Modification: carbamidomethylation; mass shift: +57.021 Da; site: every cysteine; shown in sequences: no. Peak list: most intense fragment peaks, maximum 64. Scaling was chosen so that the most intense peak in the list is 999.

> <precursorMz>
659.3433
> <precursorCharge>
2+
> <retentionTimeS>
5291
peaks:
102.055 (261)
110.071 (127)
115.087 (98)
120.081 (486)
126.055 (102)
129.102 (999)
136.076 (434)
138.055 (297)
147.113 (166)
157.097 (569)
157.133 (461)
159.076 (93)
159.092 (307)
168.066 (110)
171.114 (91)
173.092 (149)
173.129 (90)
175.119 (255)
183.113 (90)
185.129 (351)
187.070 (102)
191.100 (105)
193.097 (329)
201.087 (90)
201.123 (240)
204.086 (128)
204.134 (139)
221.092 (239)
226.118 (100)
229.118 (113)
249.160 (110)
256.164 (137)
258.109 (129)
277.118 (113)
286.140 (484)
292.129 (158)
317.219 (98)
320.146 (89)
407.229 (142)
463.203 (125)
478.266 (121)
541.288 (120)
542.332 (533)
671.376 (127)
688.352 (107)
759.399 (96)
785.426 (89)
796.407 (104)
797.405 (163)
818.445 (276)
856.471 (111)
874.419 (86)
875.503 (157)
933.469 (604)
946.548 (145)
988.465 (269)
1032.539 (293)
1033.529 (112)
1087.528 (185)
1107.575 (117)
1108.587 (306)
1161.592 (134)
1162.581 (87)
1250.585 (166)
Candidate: GVEVDFEPQLGK
Conf.: high
Modified residues: none; Elemental formula: C59H92N14O20; Calculated mass: 1316.6612 Da; Precursor error: +8.2 ppm; Intensity explained: 39%; Observed mass: 1316.672 Da; Residues the ladder does not order: G1-V2, P8-Q9
Peak assignments: 102.055 is immonium E; 120.081 is immonium F; 129.102 is a2; 147.113 is y1; 157.097 is b2; 204.134 is y2; 286.140 is b3; 317.219 is y3; 542.332 is y5; 671.376 is y6; 818.445 is y7; 933.469 is y8; 1032.539 is y9; 1161.592 is y10
Apparently also in the isolation window: ALAANGDIYVNDAFSAAHR [z=3] - 175.119 is y1; 185.129 is b2; 256.164 is b3; 541.288 is y5; 688.352 is y6; 874.419 is y8; 988.465 is y9; 1087.528 is y10; 1250.585 is y11

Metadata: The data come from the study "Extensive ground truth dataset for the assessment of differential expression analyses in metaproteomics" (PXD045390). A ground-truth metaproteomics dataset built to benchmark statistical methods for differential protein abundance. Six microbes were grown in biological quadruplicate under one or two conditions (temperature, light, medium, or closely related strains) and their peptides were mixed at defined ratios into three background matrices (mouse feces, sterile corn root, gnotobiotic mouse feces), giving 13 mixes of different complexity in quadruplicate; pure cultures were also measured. Proteins were digested with trypsin. The peptide ions were fragmented by HCD; the mass spectrometer was Orbitrap Exploris 480.